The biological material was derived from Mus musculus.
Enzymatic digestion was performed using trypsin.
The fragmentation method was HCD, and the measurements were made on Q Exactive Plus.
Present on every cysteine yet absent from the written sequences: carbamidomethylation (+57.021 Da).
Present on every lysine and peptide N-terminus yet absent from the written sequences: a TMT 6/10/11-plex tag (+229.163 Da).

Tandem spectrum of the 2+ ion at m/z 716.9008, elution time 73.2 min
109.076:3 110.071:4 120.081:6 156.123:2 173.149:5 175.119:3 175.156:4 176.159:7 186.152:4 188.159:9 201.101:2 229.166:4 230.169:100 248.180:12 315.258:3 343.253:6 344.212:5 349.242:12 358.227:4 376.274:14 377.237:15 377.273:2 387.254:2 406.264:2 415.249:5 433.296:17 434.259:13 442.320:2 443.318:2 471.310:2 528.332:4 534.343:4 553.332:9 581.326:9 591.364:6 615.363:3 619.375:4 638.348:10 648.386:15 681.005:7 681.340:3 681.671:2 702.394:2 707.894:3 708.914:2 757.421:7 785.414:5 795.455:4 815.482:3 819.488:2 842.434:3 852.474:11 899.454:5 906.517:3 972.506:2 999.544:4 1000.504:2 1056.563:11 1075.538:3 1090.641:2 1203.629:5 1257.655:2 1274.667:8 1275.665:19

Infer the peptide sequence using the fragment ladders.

The precursor, m/z 716.9008 with charge state 2+, has neutral mass 1431.787 Da.

The y ions, taken from the C-terminus, build up from water plus a proton (19.018):
y1 376.274: +357.256 = K(+229.16)
y2 433.296: +57.022 = G
y3 534.343: +101.047 = T
y4 591.364: +57.021 = G
y5 648.386: +57.022 = G
y6 795.455: +147.069 = F
y7 852.474: +57.019 = G
y8 999.544: +147.070 = F
y9 1056.563: +57.019 = G
Last y -> MH+ (whole peptide): 376.23 = F with the terminal +229.16

b ladder as read from the N-terminus, with a proton (1.007) as the base:
b1 377.237: +376.230 = F with the terminal +229.16
b2 434.259: +57.022 = G
b3 581.326: +147.067 = F
b4 638.348: +57.022 = G
b5 785.414: +147.066 = F
b6 842.434: +57.020 = G
b7 899.454: +57.020 = G
b8 1000.504: +101.050 = T
Step from the final b ion to the whole peptide (MH+ - H2O): 414.28 = a gap consistent with G + K(+229.16)

Matched to FGFGFGGTGK, 1431.792 Da calc.

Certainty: 0.99
Ions assigned:
  120.081 immonium F
  230.169 cleaved tag
  349.242 a1+
  376.274 y1+
  377.237 b1+
  406.264 a2+
  433.296 y2+
  434.259 b2+
  534.343 y3+
  553.332 a3+
  581.326 b3+
  591.364 y4+
  638.348 b4+
  648.386 y5+
  707.894 parent-H2O++
  757.421 a5+
  785.414 b5+
  795.455 y6+
  842.434 b6+
  852.474 y7+
  899.454 b7+
  972.506 a8+
  999.544 y8+
  1000.504 b8+
  1056.563 y9+